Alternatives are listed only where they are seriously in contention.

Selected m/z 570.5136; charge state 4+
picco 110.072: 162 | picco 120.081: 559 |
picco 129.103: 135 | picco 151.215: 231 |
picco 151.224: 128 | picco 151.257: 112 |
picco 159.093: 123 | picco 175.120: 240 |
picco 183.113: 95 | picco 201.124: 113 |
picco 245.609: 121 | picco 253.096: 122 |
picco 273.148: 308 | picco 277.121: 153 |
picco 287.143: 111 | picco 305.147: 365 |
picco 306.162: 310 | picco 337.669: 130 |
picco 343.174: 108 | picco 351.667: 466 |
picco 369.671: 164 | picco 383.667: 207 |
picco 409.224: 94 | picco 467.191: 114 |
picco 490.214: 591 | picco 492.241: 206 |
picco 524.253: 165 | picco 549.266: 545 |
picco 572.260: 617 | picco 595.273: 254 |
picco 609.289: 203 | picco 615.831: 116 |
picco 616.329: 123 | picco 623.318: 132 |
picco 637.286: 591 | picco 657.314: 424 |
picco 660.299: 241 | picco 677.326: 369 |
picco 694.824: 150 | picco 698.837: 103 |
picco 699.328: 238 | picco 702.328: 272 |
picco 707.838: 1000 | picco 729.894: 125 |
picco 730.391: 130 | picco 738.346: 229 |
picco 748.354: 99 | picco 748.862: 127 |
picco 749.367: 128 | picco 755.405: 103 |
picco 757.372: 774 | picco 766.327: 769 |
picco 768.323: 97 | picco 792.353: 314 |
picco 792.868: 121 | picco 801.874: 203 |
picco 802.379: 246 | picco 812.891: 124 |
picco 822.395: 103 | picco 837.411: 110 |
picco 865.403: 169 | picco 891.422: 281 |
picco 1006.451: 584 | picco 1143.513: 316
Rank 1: GREM[+15.9949]FEVTGLHDVDQGWMR
Confidence in the match: very high
Runners-up: n/a
Molecular formula: C97H147N29O31S2; Theoretical neutral mass: 2278.0259 Da; Precursor mass error: -0.3 ppm; Explained intensity: 76%; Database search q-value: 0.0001; Source protein: Chitinase domain-containing protein 1 (CHID1, Q9BWS9); Protein positions: 117-135; Organism: Homo sapiens; Precursor neutral mass: 2278.025 Da; Residues whose order the peaks leave open: G1-E3, G9-L10
Interpreted peaks:
110.072  immonium H
120.081  immonium F
159.093  immonium W
175.120  y1
183.113  internal VT-H2O
201.124  internal VT
245.609  b4++
253.096  internal HD
277.121  internal FE
306.162  y2
343.174  b3
383.667  b6++
409.224  internal TGLH
467.191  internal HDVD
490.214  b4
492.241  y3
549.266  y4
572.260  y9++
609.289  a5
637.286  b5
657.314  y11++
660.299  y5-NH3
677.326  y5
694.824  b12++
698.837  y12-H2O++
699.328  y12-NH3++
702.328  b6-CH4SO
707.838  y12++
748.862  y13-NH3++
749.367  y13-NH3++ isotope
757.372  y13++
766.327  b6
792.353  y6
792.868  b14-H2O++
801.874  b14++
802.379  b14++ isotope
812.891  y14-H2O++
865.403  b7
891.422  y7
1006.451  y8
1143.513  y9

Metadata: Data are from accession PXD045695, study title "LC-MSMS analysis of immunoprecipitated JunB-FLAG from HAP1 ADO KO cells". The sample derives from Homo sapiens. The study asks whether N-terminal cysteine proteins are acetylated by NatA or oxidised by the oxygen-sensing enzyme ADO. Here, FLAG-tagged JunB was immunoprecipitated from ADO knockout HAP1 cells treated with control siRNA or siRNA against NAA10 or NAA20, with two biological replicates each. The JunB N-terminal acetylation status was then determined by LC-MS/MS. Protein digestion was performed with trypsin. Instrument and fragmentation method: Orbitrap Eclipse, HCD.